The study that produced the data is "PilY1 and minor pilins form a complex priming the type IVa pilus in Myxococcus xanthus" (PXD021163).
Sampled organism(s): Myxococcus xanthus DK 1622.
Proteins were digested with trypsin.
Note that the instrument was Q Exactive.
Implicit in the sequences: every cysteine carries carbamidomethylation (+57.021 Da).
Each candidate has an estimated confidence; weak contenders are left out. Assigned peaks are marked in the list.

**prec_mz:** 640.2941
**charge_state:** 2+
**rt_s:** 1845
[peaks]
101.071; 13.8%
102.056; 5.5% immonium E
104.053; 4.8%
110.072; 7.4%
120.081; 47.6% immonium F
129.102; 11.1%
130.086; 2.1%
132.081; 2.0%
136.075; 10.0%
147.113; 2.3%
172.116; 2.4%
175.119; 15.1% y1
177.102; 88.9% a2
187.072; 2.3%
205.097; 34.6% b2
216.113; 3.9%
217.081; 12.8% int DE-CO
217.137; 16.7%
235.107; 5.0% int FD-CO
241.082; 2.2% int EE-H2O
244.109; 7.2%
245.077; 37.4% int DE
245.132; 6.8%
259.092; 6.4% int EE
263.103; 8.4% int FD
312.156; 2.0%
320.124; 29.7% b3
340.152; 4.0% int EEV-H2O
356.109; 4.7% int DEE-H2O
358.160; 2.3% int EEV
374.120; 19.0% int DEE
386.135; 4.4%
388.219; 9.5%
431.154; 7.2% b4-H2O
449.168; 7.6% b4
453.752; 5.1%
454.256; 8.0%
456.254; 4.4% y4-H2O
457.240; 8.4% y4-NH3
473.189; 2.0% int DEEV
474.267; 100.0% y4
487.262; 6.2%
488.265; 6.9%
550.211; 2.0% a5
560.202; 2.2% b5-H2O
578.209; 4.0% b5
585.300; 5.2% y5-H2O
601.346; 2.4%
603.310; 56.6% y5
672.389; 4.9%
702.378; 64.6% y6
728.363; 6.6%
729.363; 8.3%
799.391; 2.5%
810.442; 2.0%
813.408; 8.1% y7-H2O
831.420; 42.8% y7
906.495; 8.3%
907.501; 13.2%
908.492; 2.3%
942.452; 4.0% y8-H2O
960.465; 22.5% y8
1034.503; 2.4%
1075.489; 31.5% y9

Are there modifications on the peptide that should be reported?
No, there is none to report.

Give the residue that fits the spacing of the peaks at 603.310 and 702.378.
The distance between the peaks is 99.068, which fits the residue mass of valine (V), 99.068.

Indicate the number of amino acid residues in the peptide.
Number of residues: 11.

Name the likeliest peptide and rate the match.
GFDEEVEPTTR
Estimated probability: 0.99

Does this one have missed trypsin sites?
None.

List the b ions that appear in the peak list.
b2, b3, b4 and b5.

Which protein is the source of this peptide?
DNA helicase (MXAN_5972, Q1CZR6), residues 488 to 498.

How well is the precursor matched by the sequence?
The calculated value is m/z 640.2937, and the resulting error is +0.7 ppm.